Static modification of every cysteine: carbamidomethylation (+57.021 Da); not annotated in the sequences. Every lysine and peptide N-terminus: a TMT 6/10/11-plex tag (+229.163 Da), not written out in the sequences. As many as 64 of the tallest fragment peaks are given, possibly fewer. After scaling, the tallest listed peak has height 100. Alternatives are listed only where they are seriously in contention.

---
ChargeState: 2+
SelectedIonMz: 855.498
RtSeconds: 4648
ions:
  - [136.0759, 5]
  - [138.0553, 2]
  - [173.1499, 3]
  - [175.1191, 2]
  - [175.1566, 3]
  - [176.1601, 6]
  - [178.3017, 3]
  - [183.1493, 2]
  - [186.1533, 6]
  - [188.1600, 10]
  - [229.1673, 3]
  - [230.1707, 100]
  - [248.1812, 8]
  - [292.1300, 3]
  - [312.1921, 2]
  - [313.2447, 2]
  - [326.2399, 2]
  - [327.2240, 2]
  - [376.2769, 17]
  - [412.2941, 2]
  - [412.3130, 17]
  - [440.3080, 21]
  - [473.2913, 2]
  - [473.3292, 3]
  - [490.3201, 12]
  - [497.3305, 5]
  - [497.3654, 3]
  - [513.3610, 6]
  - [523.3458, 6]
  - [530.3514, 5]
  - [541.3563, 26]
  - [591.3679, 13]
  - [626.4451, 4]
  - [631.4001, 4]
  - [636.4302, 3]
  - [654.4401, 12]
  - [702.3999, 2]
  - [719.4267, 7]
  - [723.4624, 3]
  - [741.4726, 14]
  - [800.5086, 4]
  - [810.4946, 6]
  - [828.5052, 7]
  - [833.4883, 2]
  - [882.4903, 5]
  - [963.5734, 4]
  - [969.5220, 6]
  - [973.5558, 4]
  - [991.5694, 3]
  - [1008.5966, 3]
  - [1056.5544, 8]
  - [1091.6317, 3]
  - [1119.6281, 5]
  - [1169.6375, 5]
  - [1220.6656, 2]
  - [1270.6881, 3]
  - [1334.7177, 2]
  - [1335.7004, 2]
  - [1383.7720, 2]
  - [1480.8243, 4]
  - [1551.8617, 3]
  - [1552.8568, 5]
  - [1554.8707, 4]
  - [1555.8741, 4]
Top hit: PLTLSSYQTNK (confidence 99%)
Elemental formula: C71[13C]8H130N16[15N]2O23; Theoretical neutral mass: 1708.9765 Da; Backbone bonds with an ion: 10 of 10; Source protein: Cystatin-B (Cstb, Q62426); Protein positions: 79-89; Precursor neutral mass: 1708.981 Da; Residues whose order the peaks leave open: none
Fragment annotation: 376.2769 y1 +K; 490.3201 y2 +N; 591.3679 y3 +T; 719.4267 y4 +Q; 882.4903 y5 +Y; 969.5220 y6 +S; 1056.5544 y7 +S; 1169.6375 y8 +L; 1270.6881 y9 +T; 1383.7720 y10 +L; 327.2240 b1 +P; 440.3080 b2 +L; 541.3563 b3 +T; 654.4401 b4 +L; 741.4726 b5 +S; 828.5052 b6 +S; 991.5694 b7 +Y; 1119.6281 b8 +Q; 1220.6656 b9 +T; 1334.7177 b10 +N; 473.2913 y2-NH3; 702.3999 y4-NH3; 523.3458 b3-H2O; 636.4302 b4-H2O; 723.4624 b5-H2O; 810.4946 b6-H2O; 973.5558 b7-H2O; 412.3130 a2; 513.3610 a3; 626.4451 a4; 800.5086 a6; 963.5734 a7; 1091.6317 a8; 292.1300 internal-YQ; 136.0759 immonium Y; 230.1707 cleaved tag

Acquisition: Material from Mus musculus was analysed. Cleavage enzyme: trypsin. Spectra from Orbitrap Fusion Lumos.